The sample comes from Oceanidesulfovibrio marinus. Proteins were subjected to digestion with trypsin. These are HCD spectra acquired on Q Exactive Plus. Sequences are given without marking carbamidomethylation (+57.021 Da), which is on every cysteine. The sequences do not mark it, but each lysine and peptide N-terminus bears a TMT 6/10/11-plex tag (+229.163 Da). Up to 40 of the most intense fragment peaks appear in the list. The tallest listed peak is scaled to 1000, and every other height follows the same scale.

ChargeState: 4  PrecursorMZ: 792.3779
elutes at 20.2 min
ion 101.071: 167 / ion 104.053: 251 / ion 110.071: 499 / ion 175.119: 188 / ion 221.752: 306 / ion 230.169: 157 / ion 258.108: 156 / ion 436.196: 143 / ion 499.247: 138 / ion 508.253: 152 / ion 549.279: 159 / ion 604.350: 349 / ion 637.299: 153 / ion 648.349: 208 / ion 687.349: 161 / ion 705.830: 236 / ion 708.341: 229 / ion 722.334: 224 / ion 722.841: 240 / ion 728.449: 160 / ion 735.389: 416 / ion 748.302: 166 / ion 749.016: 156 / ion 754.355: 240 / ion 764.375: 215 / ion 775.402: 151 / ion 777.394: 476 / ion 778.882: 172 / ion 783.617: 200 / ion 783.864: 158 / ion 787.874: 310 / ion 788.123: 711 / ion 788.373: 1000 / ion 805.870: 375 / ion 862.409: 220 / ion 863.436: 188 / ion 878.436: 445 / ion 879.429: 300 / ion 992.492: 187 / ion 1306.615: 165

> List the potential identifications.
TVSSMQEAQDHIAEHGSNHTEVICTR
Certainty: confident, 99%
Not ruled out: none

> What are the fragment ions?
101.071: immonium Q, 104.053: immonium M, 110.071: immonium H, 175.119: y1, 230.169: intact tag, 258.108: internal QE, 436.196: y3, 499.247: y8-18^2, 508.253: y8^2, 549.279: y4, 604.350: b4, 637.299: y11^2, 648.349: y5, 705.830: y12^2, 722.334: b11^2, 722.841: b11^2 isotope, 735.389: b5, 777.394: y6, 778.882: b12^2, 787.874: precursor-18^4, 788.123: precursor-17^4, 788.373: precursor-17^4 isotope, 805.870: y14^2, 862.409: y15^2, 878.436: y7, 992.492: b7, 1306.615: b10

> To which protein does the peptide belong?
Gamma-glutamyl phosphate reductase (proA, A0ABX6NCR7), residues 327 to 352.

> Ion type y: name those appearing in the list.
y1, y3, y4, y5, y6, y7, y8, y11, y12, y14 and y15.

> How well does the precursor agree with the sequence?
The error is +1.7 ppm relative to the theoretical m/z of 792.3765.

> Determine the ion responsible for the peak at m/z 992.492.
m/z 992.492: b7, the first 7 residues (TVSSMQE), charge 1+.